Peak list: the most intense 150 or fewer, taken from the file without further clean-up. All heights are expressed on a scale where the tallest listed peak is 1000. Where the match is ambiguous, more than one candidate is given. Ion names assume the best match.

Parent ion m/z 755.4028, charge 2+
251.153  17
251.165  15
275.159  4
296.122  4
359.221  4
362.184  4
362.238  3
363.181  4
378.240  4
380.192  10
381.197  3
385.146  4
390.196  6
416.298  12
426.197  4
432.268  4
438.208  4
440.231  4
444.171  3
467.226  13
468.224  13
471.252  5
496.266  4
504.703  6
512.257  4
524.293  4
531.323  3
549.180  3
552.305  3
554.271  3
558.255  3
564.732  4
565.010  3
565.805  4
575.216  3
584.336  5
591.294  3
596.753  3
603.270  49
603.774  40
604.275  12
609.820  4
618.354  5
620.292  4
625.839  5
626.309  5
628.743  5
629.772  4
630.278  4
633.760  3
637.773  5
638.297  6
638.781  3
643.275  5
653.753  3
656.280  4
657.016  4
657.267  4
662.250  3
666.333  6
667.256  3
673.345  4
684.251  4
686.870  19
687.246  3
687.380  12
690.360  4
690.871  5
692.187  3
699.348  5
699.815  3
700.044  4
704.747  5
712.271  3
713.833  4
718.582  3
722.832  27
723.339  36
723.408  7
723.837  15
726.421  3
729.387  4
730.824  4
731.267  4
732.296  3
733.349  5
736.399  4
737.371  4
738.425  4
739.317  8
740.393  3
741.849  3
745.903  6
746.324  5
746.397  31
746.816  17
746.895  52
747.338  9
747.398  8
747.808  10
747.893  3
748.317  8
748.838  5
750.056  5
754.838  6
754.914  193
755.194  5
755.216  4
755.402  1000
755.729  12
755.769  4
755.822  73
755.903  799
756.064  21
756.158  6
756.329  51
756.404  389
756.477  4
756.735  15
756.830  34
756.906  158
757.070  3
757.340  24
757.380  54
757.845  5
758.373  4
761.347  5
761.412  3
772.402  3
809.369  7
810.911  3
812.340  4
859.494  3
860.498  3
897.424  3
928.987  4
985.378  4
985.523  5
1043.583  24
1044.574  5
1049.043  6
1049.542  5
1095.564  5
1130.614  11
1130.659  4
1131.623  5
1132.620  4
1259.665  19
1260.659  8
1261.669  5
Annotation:
m/z 755.402: p²⁺
m/z 746.895: p-NH3²⁺
m/z 746.397: p-H2O²⁺
m/z 1043.583: y9
m/z 686.870: y12²⁺
m/z 1259.665: y11
m/z 251.153: b2
m/z 467.226: b4
m/z 416.298: y3
m/z 1130.614: y10
m/z 380.192: b3
m/z 1260.659: y11 13C
m/z 747.398: p-NH3²⁺ 13C
m/z 618.354: y5
m/z 1131.623: y10 13C
m/z 1261.669: y11 13C2
m/z 362.184: b3-H2O
m/z 565.805: y10²⁺
m/z 438.208: b8-NH3²⁺
m/z 1132.620: y10 13C2
m/z 729.387: y6-NH3
m/z 859.494: y7
m/z 860.498: y7 13C
m/z 747.893: p-NH3²⁺ 13C2
m/z 381.197: b3 13C
m/z 531.323: y4
Top hit: HLESPSLQSDLKR
Reliability: almost certain, 99%
Elemental formula: C64H108N20O22
Calculated monoisotopic mass: 1508.7947 Da
Intensity explained: 34%
Backbone bonds with an ion: 8 of 12

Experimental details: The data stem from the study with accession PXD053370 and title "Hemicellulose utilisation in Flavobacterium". Material from Flavobacterium sp. F52 was analysed. Conditions of this sample: material: whole cells; medium: minimal A medium with glucose. Peptides were produced with trypsin as the protease. Mass spectrometer used: Orbitrap Fusion.